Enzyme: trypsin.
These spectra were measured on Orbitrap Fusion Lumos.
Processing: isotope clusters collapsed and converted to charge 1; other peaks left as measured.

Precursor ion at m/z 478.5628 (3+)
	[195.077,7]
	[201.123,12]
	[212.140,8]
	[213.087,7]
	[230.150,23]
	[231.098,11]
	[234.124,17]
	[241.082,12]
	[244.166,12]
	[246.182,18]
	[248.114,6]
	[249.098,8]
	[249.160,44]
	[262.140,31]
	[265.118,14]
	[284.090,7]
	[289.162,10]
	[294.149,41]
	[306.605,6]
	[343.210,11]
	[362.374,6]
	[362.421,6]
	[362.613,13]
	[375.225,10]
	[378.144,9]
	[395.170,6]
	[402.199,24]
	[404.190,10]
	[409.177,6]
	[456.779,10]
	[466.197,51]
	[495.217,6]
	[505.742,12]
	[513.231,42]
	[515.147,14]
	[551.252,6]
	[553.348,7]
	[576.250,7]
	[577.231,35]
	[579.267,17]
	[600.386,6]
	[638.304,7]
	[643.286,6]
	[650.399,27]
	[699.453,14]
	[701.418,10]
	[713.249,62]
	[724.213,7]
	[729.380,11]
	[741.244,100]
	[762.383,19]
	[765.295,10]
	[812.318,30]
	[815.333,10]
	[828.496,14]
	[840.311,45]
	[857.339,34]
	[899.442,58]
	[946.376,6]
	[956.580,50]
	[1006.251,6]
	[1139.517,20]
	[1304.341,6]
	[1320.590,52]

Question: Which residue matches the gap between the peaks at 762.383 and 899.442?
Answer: The gap is 137.059, which matches histidine (H), residue mass 137.059.

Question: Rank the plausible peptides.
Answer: LYEEHQQMLDK
Match probability: 0.99
Lower-ranked matches: none

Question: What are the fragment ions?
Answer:
* 249.16 = a2
* 262.14 = y2
* 375.23 = y3
* 395.17 = internal-EHQ
* 505.74 = y8-H2O++
* 579.27 = y9++
* 762.38 = y6
* 899.44 = y7
* 1139.52 = y9-H2O
* 1320.59 = y10